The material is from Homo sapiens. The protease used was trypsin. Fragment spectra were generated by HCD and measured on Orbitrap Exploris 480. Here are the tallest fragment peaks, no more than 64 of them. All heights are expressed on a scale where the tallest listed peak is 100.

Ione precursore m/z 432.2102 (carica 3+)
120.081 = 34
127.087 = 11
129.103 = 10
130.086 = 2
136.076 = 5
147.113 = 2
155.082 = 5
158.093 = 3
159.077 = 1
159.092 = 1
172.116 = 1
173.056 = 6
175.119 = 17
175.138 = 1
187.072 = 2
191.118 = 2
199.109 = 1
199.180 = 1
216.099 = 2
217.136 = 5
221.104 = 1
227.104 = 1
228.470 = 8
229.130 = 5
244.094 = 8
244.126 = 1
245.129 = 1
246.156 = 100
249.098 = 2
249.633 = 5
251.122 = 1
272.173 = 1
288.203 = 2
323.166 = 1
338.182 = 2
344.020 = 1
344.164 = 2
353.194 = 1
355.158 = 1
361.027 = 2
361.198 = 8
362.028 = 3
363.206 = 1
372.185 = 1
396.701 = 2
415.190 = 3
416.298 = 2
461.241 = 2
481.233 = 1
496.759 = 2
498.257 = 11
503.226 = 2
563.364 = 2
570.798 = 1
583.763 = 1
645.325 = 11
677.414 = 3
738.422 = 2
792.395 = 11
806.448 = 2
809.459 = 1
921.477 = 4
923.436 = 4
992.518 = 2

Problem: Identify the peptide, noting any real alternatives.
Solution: KDGAMFFHWR
Confidence in the match: 0.99

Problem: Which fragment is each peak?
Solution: F immonium at 120.081, y1-NH3 at 158.093, W immonium at 159.092, y1 at 175.119, b2-NH3 at 227.104, DGA internal at 244.094, y3(2+) at 249.633, y4(2+) at 323.166, b4-NH3 at 355.158, y2 at 361.198, b4 at 372.185, y5(2+) at 396.701, y3-NH3 at 481.233, y3 at 498.257, b5 at 503.226, y9(2+) at 583.763, y4 at 645.325, y5 at 792.395, y6 at 923.436

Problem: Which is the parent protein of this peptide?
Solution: DNA methyltransferase 1-associated protein 1 (DMAP1, Q9NPF5), residues 106 to 115.